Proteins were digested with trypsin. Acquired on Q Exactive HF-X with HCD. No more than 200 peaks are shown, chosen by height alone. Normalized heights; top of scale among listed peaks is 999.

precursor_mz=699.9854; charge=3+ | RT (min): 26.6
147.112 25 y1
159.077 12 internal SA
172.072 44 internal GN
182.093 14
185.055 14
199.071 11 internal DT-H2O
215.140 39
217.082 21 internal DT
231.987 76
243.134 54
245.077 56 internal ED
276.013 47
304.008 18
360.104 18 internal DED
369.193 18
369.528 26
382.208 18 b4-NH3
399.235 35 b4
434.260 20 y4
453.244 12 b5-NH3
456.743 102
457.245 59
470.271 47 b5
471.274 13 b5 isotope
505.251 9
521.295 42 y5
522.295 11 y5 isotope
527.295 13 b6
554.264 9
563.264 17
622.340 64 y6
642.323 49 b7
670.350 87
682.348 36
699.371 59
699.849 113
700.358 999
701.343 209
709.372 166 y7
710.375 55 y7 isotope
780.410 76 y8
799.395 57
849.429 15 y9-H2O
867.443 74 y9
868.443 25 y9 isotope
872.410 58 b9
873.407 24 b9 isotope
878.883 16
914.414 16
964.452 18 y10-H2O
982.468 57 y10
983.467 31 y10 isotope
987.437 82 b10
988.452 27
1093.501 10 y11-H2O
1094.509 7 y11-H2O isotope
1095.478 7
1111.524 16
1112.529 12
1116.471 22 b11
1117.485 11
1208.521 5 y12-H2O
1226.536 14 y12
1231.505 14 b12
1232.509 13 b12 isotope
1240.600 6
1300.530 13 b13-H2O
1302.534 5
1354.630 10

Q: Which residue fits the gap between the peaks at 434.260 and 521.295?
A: Spacing 87.035 -> serine (S), residue mass 87.032.

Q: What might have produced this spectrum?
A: KGNVAGDTEDEDSASTSSSLK 99%